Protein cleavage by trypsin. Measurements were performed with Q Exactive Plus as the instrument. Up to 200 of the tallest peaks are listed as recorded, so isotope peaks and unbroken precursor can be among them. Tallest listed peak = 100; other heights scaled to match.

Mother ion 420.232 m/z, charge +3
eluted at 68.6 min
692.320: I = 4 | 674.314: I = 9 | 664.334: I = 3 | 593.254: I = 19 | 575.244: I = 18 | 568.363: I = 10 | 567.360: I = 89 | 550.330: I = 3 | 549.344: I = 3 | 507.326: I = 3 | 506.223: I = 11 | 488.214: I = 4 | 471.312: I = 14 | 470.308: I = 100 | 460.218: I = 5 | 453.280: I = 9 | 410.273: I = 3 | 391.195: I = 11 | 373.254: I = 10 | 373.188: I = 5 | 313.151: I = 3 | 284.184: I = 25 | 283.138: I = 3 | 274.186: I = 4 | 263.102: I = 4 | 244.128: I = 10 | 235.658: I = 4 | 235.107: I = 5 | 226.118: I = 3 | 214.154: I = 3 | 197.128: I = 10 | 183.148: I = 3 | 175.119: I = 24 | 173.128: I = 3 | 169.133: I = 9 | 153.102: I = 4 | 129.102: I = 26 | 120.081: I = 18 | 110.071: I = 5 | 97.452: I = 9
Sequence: KDFDSVPPVVR, probability 99%
Theoretical neutral mass: 1257.6717 Da
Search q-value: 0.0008
Specificity: one end was not made by the enzyme
Fragment annotation: 175.12 y1, 274.19 y2, 373.25 y3, 470.31 y4, 235.66 y4++, 567.36 y5, 284.18 y5++, 244.13 b2, 391.20 b3, 506.22 b4, 593.25 b5, 692.32 b6, 453.28 y4-NH3, 550.33 y5-NH3, 226.12 b2-H2O, 373.19 b3-H2O, 488.21 b4-H2O, 575.24 b5-H2O, 674.31 b6-H2O, 169.13 internal-VP-CO, 197.13 internal-VP, 235.11 internal-DF-CO, 263.10 internal-DF, 120.08 immonium F, 471.31 y4 isotope, 568.36 y5 isotope